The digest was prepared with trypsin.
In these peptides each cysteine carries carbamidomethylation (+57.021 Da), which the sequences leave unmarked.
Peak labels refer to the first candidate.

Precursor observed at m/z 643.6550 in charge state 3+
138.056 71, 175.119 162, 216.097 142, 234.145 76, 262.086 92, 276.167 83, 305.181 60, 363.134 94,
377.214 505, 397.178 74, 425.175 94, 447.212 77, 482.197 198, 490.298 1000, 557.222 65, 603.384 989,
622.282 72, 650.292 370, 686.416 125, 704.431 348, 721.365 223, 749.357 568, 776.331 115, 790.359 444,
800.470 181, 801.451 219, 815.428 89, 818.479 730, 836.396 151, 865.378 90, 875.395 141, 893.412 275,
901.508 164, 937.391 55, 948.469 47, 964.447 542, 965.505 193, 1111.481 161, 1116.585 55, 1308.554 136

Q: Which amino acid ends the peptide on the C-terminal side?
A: Arginine, symbol R.

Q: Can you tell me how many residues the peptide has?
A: A total of 19 residues.

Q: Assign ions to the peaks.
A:
ion	m/z
y1	175.119
y2	276.167
y3	377.214
y4	490.298
y5	603.384
y6	704.431
y7	818.479
y8	965.505
b4	425.175
b5	482.197
b7	650.292
b8	749.357
b9	836.396
b10	893.412
b10²⁺	447.212
b11	964.447
b12	1111.481
y6-H2O	686.416
y7-H2O	800.470
y7-NH3	801.451
y8-CH4SO	901.508
y8-NH3	948.469
b10-H2O	875.395
b14-H2O	1308.554
a8	721.365
internal NT	216.097
internal M[+15.9949]N	262.086
internal M[+15.9949]NT	363.134

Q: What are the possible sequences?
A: TADHGPAVSGAM[+15.9949]NTIITTR, probability 0.99

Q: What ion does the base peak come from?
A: For m/z 490.298, the assignment is y4: the last 4 residues (ITTR), charge 1+.